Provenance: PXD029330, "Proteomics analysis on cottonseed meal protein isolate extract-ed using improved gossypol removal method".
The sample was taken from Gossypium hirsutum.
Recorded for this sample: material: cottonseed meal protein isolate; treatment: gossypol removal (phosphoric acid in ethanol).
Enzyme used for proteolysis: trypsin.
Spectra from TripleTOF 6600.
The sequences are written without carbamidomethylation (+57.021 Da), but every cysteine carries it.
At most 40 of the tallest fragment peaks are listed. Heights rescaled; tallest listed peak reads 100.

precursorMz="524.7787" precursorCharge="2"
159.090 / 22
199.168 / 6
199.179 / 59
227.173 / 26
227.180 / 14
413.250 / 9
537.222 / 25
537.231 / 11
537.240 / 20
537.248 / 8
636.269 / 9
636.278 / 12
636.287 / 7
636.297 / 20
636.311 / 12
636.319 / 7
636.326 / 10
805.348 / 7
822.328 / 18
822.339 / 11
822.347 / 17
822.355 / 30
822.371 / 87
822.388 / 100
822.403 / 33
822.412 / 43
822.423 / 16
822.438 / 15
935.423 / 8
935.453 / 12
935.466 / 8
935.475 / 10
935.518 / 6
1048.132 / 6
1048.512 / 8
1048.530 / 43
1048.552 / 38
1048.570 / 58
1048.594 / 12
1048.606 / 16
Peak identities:
537.231: y4
636.297: y5
822.388: y6
935.466: y7
227.173: b2
413.250: b3
805.348: y6-NH3
199.179: a2
159.090: imm(W)
Peptide matches: {"LLWVTCEK": 0.95}
Mods: only the fixed ones | Molecular formula: C48H77N11O13S | Calculated mass: 1047.5423 Da | Bond coverage: 4 of 7 | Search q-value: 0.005 | Order not fixed by the main ion series: T5-K8